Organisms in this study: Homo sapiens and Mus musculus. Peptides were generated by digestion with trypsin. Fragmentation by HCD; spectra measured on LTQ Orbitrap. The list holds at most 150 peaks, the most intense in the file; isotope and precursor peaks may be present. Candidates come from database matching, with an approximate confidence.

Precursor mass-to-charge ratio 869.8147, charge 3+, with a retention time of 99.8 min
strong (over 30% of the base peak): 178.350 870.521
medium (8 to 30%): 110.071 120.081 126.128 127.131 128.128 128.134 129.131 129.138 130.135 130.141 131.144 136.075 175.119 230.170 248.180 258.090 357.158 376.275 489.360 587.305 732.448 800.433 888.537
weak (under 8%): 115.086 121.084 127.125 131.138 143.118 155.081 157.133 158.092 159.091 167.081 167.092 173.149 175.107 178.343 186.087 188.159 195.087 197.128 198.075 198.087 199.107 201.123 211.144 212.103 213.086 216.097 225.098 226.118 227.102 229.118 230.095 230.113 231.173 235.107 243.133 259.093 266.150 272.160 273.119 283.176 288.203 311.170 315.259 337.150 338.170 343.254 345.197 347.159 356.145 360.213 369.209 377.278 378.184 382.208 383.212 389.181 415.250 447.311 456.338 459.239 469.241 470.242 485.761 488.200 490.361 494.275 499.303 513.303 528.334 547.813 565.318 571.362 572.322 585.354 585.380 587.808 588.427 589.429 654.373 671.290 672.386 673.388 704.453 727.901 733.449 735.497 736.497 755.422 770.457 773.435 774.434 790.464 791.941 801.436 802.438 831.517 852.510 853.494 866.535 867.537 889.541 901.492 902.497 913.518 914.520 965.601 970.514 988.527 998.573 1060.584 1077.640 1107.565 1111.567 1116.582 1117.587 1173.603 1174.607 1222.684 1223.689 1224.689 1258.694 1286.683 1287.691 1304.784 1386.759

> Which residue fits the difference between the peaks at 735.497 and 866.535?
The residue mass of methionine (M) is 131.040, which matches the gap of 131.038.

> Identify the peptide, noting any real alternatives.
(+229.16)-GQLGSTQSQGLVPC(+57.02)VMFVLK(+229.16)
Assignment confidence: 99%

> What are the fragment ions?
tag ion at 230.170, reporter at 128.128, y1 at 376.275, reporter at 128.134, reporter at 127.131, reporter at 129.131, imm(F) at 120.081, reporter at 131.144, reporter at 129.138, reporter at 130.135, reporter at 126.128, y2 at 489.360, reporter at 130.141, internal-VPC(+57.02) at 357.158, b10 at 1173.603, y8+i at 1223.689, y8 at 1222.684, y3 at 588.427, reporter at 131.138, b5 at 672.386, reporter at 127.125, b2 at 415.250, y4 at 735.497, b10+i at 1174.607, b7 at 901.492, b6 at 773.435, y5 at 866.535, b3 at 528.334, b4 at 585.354, b11+i at 1287.691, y1+i at 377.278, b5+i at 673.388, b11 at 1286.683, b7+i at 902.497, b8 at 988.527, a11 at 1258.694, tag ion+i at 231.173, y3+i at 589.429, b5-H2O at 654.373, y5+i at 867.537, internal-LVPC(+57.02) at 470.242, b9 at 1116.582, b6+i at 774.434, b8-H2O at 970.514, y4+i at 736.497, imm(F)+i at 121.084, internal-PC(+57.02)VM at 488.200, b6-H2O at 755.422, b9+i at 1117.587, internal-VMF at 378.184, internal-SQG at 273.119, y6 at 965.601, y8+2i at 1224.689, y2+i at 490.361